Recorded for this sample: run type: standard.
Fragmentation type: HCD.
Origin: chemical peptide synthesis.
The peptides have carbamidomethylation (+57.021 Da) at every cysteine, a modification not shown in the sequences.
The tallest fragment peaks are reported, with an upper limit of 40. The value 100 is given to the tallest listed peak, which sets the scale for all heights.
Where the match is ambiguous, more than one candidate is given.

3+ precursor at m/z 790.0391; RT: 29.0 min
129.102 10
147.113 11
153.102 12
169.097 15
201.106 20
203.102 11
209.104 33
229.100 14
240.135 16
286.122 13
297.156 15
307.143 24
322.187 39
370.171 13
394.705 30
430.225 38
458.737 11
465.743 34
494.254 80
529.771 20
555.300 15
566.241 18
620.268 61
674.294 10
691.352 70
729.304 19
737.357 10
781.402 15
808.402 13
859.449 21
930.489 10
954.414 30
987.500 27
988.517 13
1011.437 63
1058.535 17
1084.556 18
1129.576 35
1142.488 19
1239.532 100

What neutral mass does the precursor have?
The calculation (m/z − 1.00728) × 3 returns 2367.095 Da.

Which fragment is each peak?
y1 +K at 147.11 | y2 +C at 307.14 | y4 +CV at 566.24 | y5 +Y at 729.30 | y7 +PQ at 954.41 | y8 +G at 1011.44 | y9 +M at 1142.49 | y10 +P at 1239.53 | y10^2 at 620.27 | b2 +AH at 209.10 | b3 +I at 322.19 | b8 at 691.35 | b9^2 +P at 394.71 | b10 +A at 859.45 | b10^2 at 430.23 | b11^2 +A at 465.74 | b12 +G at 987.50 | b12^2 at 494.25 | b13 +A at 1058.54 | b13^2 at 529.77 | b14 +A at 1129.58 | y1-18 at 129.10 | int(AP) at 169.10 | int(PM-28) at 201.11 | int(PM) at 229.10 | int(APA) at 240.14 | int(PMG) at 286.12 | int(GAPA) at 297.16 | int(PSGGA) at 370.17 | int(PMGPQY) at 674.29

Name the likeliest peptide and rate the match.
{"AHIPSGGAPAAGAAPMGPQYCVCK": 0.99}

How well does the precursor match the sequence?
Error +1.4 ppm vs. calculated m/z 790.0380.

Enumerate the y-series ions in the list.
y1, y2, y4, y5, y7, y8, y9 and y10.